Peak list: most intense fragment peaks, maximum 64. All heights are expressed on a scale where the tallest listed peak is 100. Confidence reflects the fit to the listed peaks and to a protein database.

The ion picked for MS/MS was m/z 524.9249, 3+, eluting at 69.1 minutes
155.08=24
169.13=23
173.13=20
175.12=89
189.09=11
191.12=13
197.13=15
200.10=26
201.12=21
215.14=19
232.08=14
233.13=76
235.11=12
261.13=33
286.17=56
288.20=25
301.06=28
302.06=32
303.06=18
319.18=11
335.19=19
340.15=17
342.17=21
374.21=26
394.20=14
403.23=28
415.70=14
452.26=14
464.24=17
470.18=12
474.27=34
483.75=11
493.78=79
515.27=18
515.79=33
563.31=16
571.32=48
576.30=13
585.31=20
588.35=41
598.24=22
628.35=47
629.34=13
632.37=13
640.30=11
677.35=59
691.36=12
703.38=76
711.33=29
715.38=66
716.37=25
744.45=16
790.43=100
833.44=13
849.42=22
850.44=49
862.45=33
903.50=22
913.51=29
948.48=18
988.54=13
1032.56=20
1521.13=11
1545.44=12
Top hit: AC(cam)ATHGIFSGPAVER - confident, 99%
Modified residues: carbamidomethylation on C2
Molecular formula: C67H105N21O21S
Precursor mass error: +0.9 ppm
Protein's organism: Aquifex aeolicus
Fragment matches:
155.08=24 [none]
169.13=23 [none]
173.13=20 [none]
175.12=89 [y1]
189.09=11 [none]
191.12=13 [none]
197.13=15 [none]
200.10=26 [none]
201.12=21 [none]
215.14=19 [none]
232.08=14 [b2]
233.13=76 [none]
235.11=12 [none]
261.13=33 [none]
286.17=56 [y5²⁺]
288.20=25 [none]
301.06=28 [none]
302.06=32 [none]
303.06=18 [none]
319.18=11 [none]
335.19=19 [none]
340.15=17 [none]
342.17=21 [none]
374.21=26 [none]
394.20=14 [none]
403.23=28 [y3]
415.70=14 [none]
452.26=14 [none]
464.24=17 [none]
470.18=12 [internal-C(cam)ATH]
474.27=34 [y4]
483.75=11 [none]
493.78=79 [none]
515.27=18 [none]
515.79=33 [none]
563.31=16 [none]
571.32=48 [y5]
576.30=13 [y11-H2O²⁺]
585.31=20 [y11²⁺]
588.35=41 [none]
598.24=22 [b6]
628.35=47 [y6]
629.34=13 [none]
632.37=13 [none]
640.30=11 [none]
677.35=59 [none]
691.36=12 [none]
703.38=76 [none]
711.33=29 [b7]
715.38=66 [y7]
716.37=25 [none]
744.45=16 [none]
790.43=100 [none]
833.44=13 [none]
849.42=22 [none]
850.44=49 [none]
862.45=33 [y8]
903.50=22 [none]
913.51=29 [none]
948.48=18 [none]
988.54=13 [none]
1032.56=20 [y10]
1521.13=11 [none]
1545.44=12 [none]

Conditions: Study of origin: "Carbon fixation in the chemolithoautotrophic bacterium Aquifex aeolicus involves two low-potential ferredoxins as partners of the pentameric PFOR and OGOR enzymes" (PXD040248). The sample was taken from Aquifex aeolicus. Recorded for this sample: strain: VF5; material: cells; medium: SME mineral medium with thiosulfate under H2/CO2; time: late exponential phase; extract: total protein extract (5% SDS), S-Trap digestion. Proteins were subjected to digestion with trypsin. The instrument was Q Exactive, and the fragmentation method was HCD.